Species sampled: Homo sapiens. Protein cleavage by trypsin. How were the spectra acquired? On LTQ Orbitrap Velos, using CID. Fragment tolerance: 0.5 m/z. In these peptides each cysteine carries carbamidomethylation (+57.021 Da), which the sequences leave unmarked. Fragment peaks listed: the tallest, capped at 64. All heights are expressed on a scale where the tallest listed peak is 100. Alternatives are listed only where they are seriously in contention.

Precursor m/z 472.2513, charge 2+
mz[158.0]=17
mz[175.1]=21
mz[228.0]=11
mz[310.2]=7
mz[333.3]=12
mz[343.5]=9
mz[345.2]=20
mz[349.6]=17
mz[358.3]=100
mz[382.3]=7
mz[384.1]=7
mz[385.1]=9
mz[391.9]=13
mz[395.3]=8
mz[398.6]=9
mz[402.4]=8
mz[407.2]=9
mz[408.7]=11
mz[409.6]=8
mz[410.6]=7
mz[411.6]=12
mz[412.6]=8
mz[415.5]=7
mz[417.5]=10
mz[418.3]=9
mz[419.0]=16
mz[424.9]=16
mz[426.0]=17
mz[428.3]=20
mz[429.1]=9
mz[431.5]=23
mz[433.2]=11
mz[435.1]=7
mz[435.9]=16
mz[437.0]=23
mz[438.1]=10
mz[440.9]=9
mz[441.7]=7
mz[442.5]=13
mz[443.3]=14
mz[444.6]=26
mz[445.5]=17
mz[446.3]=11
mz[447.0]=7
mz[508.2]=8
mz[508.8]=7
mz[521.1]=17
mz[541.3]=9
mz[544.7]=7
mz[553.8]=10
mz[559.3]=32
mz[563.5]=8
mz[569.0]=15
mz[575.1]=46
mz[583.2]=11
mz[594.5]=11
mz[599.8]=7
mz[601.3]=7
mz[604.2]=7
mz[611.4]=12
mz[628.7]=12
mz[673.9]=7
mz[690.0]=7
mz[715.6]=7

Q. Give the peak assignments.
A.
175.1 → y1 +R
333.3 → y3 +AS
559.3 → y5 +PE
715.6 → y6 +R
358.3 → y6++
611.4 → b5

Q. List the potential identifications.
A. IDRPEASR
Certainty: fairly high

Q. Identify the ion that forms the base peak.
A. m/z 358.3 is assigned as y6++, that is, the last 6 residues (RPEASR), charge 2+.

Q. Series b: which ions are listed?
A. b5.

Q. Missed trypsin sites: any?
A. None present.

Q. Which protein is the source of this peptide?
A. von Willebrand factor (VWF, P04275), residues 1372 to 1379.